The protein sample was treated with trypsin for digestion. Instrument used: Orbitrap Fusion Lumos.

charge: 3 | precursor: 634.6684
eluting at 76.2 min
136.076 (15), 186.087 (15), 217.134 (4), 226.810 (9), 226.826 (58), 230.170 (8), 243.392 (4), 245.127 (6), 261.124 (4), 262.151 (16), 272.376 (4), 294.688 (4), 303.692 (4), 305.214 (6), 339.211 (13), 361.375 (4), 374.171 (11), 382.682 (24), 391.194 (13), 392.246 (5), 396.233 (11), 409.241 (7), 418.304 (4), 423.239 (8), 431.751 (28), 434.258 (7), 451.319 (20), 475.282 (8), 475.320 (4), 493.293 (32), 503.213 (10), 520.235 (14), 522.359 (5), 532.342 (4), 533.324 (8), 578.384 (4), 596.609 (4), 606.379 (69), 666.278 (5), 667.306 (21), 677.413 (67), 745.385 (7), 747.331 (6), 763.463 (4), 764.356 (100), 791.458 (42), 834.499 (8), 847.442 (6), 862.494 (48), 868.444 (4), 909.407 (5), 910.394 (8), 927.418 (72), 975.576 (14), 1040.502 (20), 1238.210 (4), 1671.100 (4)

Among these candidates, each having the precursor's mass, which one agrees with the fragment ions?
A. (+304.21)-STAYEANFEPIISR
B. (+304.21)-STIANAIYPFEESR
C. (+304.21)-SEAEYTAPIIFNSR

Choose B, (+304.21)-STIANAIYPFEESR. How many b and y ions does each candidate match? 3 for A, 15 for B and 2 for C.

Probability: 0.99
Explained peaks:
| m/z | ion |
|---|---|
| 764.356 | y6 |
| 927.418 | y7 |
| 606.379 | b3 |
| 677.413 | b4 |
| 862.494 | b6 |
| 791.458 | b5 |
| 493.293 | b2 |
| 382.682 | y6++ |
| 667.306 | y5 |
| 1040.502 | y8 |
| 262.151 | y2 |
| 136.076 | immonium Y |
| 186.087 | internal AN |
| 520.235 | y4 |
| 975.576 | b7 |
| 391.194 | y3 |
| 374.171 | y3-NH3 |
| 503.213 | y4-NH3 |
| 834.499 | a6 |
| 475.282 | b2-H2O |
| 910.394 | y7-NH3 |
| 747.331 | y6-NH3 |
| 245.127 | y2-NH3 |
| 305.214 | whole tag |
| 909.407 | y7-H2O |
| 392.246 | b1 |
| 578.384 | a3 |
| 763.463 | a5 |
| 261.124 | internal YP |